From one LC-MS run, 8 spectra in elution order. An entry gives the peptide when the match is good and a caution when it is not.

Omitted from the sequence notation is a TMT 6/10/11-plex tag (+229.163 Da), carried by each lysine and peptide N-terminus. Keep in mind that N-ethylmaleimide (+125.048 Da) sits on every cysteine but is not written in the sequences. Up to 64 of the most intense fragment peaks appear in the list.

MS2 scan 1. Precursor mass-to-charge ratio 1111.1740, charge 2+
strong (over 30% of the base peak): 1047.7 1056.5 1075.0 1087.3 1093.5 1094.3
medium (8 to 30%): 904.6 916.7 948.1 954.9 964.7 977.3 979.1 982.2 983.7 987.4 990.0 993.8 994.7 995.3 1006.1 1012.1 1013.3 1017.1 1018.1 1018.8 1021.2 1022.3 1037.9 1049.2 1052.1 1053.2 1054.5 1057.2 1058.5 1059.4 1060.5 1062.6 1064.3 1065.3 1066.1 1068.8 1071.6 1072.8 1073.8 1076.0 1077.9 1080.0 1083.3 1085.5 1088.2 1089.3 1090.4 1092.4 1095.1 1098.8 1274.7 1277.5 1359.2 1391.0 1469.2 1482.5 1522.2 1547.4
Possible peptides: unknown

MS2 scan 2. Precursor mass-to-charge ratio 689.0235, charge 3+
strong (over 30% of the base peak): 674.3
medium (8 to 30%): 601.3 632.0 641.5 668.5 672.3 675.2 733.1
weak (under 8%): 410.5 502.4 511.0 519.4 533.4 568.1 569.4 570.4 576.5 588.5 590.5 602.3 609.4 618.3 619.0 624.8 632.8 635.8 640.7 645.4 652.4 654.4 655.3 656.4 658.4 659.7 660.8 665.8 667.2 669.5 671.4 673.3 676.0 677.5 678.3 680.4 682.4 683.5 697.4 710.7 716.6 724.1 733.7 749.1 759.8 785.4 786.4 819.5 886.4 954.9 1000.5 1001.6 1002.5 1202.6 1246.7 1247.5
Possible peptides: no confident match

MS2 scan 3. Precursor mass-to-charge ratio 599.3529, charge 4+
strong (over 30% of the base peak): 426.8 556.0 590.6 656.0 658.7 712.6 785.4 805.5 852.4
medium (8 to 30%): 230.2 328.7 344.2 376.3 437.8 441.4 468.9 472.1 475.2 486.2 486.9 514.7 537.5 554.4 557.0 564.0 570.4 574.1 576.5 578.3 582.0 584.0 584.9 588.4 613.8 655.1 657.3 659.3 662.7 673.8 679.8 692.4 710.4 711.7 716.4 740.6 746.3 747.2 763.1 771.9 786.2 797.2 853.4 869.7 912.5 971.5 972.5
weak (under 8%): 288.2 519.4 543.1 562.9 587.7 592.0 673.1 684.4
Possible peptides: no reliable match

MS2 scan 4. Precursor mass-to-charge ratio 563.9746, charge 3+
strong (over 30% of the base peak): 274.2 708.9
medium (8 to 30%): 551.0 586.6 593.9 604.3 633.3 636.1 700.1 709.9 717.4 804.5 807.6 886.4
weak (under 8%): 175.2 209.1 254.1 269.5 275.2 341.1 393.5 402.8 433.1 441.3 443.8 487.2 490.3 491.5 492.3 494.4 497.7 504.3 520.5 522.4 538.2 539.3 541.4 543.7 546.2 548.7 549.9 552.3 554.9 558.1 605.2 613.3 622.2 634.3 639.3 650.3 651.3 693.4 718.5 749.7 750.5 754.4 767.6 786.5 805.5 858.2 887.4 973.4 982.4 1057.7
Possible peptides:
1. M(ox)INLSVPGTIDER: 35%
Peaks accounted for:
487.2 → y9(2+)
490.3 → b2
604.3 → b3
605.2 → b3 13C
633.3 → y5
634.3 → y5 13C
717.4 → b4
718.5 → b4 13C
804.5 → b5
805.5 → b5 13C
886.4 → y8
887.4 → y8 13C
973.4 → y9

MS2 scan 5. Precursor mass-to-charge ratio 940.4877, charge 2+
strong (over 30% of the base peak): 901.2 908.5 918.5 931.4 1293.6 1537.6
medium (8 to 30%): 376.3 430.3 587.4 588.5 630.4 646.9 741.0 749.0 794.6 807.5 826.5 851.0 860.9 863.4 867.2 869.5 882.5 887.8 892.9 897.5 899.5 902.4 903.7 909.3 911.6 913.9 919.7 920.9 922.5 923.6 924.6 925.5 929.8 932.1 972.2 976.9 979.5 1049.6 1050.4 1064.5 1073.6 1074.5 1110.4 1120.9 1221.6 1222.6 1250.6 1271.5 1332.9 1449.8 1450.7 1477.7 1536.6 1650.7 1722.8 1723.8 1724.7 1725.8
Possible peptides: unassigned

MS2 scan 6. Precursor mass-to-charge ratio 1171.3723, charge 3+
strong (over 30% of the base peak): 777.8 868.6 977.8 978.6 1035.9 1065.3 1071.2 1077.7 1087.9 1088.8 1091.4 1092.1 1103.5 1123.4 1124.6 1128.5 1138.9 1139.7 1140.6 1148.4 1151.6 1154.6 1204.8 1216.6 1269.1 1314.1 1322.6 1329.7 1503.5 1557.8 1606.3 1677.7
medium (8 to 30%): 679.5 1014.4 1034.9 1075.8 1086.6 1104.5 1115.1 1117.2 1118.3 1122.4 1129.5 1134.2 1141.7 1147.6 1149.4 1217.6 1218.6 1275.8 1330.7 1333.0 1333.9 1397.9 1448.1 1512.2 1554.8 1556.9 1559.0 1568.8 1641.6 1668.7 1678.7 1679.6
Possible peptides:
1. M(ox)LKGGRPDLCVVNSLIELQKLK: 60%
Peaks accounted for:
1035.9 → y13(2+) or b14(2+)
1087.9 → y5
1088.8 → y5 13C
1092.1 → y14(2+) or b15(2+)
1148.4 → b16(2+)
1216.6 → y6
1217.6 → y6 13C
1329.7 → y7 or b8
1512.2 → y20(2+) or b20(2+)
1568.8 → b21(2+) or y21(2+)

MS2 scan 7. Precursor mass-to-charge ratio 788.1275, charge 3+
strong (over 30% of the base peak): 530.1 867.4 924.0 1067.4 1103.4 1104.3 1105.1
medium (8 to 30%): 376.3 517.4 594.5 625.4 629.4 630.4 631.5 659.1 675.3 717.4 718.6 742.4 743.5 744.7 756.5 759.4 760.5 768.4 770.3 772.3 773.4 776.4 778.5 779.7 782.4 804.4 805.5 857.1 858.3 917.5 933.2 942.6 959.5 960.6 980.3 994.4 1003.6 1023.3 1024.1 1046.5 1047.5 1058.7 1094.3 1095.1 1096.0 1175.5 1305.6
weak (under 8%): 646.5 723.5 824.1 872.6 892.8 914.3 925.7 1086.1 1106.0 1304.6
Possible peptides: unassigned

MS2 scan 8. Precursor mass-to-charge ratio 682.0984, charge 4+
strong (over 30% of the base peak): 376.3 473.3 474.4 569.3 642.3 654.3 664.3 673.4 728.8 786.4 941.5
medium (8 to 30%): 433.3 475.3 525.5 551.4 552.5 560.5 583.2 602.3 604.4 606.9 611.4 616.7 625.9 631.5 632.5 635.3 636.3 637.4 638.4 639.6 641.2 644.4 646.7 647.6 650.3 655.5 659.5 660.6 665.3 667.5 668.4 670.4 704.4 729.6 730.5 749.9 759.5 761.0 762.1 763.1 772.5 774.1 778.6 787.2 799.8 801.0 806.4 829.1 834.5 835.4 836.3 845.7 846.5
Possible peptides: unknown

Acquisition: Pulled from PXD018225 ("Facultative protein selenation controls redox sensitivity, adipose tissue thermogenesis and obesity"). The sample is from Mus musculus. Tissue homogenized with TCEP and iodoacetamide or NEM alkylation, LysC/trypsin digestion, C18 SPE; nanoLC C18 180 min gradient, data-dependent MS/MS on Orbitrap (Fusion/Velos), some experiments with TMT SPS-MS3 quantitation. Digestion: trypsin. Fragmentation by CID; spectra measured on LTQ Orbitrap Velos. The fragment scans are low resolution (about ±0.5 m/z).